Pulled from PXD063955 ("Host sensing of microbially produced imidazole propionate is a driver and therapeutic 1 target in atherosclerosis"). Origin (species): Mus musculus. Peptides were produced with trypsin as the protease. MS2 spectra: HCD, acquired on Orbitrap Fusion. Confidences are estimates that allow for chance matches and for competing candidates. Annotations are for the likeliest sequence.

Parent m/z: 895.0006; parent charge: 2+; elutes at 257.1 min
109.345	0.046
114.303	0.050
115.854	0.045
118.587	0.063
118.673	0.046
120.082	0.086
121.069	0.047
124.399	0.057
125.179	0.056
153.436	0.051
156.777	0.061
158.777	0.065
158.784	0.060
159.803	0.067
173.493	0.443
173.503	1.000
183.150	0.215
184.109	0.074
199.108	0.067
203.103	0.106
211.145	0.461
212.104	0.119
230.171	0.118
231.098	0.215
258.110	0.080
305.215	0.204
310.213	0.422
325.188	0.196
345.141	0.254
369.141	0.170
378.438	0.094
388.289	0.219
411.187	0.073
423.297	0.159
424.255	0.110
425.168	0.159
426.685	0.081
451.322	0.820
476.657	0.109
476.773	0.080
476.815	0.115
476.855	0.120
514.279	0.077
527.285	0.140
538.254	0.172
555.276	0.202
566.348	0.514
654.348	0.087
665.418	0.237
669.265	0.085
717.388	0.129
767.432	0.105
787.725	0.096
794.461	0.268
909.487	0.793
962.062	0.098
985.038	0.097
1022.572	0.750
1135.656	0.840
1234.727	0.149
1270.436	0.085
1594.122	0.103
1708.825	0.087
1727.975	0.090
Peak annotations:
183.150,int PL-CO
184.109,int NP-CO
203.103,a2
211.145,int PL
212.104,int NP
231.098,b2
305.215,intact tag
310.213,int PLV
325.188,int NPL
345.141,b3
423.297,int PLVL
424.255,int NPLV
425.168,b4-NH3
451.322,y1
527.285,a5
538.254,b5-NH3
555.276,b5
566.348,y2
654.348,b6
665.418,y3
767.432,b7
794.461,y4
909.487,y5
1022.572,y6
1135.656,y7
1234.727,y8
Shortlist: {"TENPLVLIDEVDK(+304.21)": "99%"}
Modified residues: a TMTpro tag on K13
Elemental formula: C73[13C]7H134N16[15N]2O27
Precursor error: +1.4 ppm
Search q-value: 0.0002
Protein: Lon protease homolog, mitochondrial (Lonp1, Q8CGK3)
Observed mass: 1787.987 Da
Order taken from the database: T1-E2, P4-L5